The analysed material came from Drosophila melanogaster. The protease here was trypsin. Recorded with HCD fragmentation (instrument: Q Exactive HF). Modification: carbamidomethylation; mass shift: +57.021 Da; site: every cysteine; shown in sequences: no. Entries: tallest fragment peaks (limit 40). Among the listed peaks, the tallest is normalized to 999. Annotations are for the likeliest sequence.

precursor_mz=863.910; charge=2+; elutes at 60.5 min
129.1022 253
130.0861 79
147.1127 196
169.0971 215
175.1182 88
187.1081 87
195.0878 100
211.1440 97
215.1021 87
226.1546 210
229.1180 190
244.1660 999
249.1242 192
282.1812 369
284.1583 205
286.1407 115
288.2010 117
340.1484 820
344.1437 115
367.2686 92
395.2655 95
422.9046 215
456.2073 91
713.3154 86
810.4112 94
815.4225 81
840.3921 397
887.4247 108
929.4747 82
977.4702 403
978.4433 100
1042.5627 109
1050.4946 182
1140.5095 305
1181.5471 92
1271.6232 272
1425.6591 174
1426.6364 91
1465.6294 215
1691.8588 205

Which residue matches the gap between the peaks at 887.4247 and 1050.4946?
Gap: 163.0699 | Match: tyrosine (Y) | Residue mass: 163.0633

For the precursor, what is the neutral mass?
It comes to 1725.805 Da, via (m/z − 1.00728) × 2.

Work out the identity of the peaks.
y1 +K (147.1127) | y2 +P (244.1660) | y8 (840.3921) | y9 +H (977.4702) | y10 +Y (1140.5095) | y13 +GDL (1425.6591) | y13^2+ (713.3154) | b8 (887.4247) | b9 +Y (1050.4946) | b10 +M (1181.5471) | y1-H2O (129.1022) | y1-NH3 (130.0861) | y2-H2O (226.1546) | b3-H2O (284.1583) | b5-H2O (456.2073) | b14-H2O (1465.6294) | AP internal (169.0971) | DL internal (229.1180) | LGD internal (286.1407)

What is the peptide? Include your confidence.
STLGDLYHYMGSSAPK
ID confidence: very strong, 99%

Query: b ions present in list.
b8, b9 and b10.

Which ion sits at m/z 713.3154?
The ion at m/z 713.3154 is y13^2+, corresponding to the last 13 residues (GDLYHYMGSSAPK), charge 2+.

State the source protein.
Sulfiredoxin (Srx, Q9VX10), residues 144 to 159.